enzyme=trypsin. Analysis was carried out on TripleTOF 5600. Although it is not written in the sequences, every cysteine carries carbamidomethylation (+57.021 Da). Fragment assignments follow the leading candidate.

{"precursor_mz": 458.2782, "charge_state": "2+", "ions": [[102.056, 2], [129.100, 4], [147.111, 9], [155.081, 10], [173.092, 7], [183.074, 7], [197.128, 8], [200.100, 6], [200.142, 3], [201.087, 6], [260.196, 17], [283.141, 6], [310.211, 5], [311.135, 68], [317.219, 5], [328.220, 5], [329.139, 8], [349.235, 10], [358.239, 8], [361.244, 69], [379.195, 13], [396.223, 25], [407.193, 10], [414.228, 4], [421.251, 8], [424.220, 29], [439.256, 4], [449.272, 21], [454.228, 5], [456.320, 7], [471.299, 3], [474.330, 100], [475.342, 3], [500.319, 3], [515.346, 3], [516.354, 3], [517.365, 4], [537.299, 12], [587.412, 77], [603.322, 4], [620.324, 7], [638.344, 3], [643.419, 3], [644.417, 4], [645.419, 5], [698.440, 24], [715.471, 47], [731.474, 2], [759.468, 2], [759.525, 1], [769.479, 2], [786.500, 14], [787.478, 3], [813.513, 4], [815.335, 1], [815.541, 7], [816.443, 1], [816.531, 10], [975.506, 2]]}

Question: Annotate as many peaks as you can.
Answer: 147.111 y(1)+ +K, 260.196 y(2)+ +L, 361.244 y(3)+ +T, 474.330 y(4)+ +L, 587.412 y(5)+ +I, 715.471 y(6)+ +Q, 358.239 y(6)++, 201.087 b(2)+ +EA, 456.320 y(4)-H2O+, 698.440 y(6)-NH3+, 349.235 y(6)-H2O++, 769.479 y(7)-NH3+, 183.074 b(2)-H2O+, 311.135 b(3)-H2O+, 424.220 b(4)-H2O+, 537.299 b(5)-H2O+, 638.344 b(6)-H2O+, 102.056 a(1)+, 173.092 a(2)+, 449.272 precursor-H2O++, 310.211 ILT-H2O internal, 328.220 ILT internal

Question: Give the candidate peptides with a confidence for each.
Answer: EAQILTLK
Estimated confidence: 99%

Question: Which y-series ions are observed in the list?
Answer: y1, y2, y3, y4, y5 and y6.

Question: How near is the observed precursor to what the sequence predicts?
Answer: Calculated m/z: 458.2791; error: -2.0 ppm.

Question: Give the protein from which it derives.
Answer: Glycerol-3-phosphate dehydrogenase (GPD2, A0A286ZKW5), residues 110 to 117 (not unique: other genes encoding it, 2).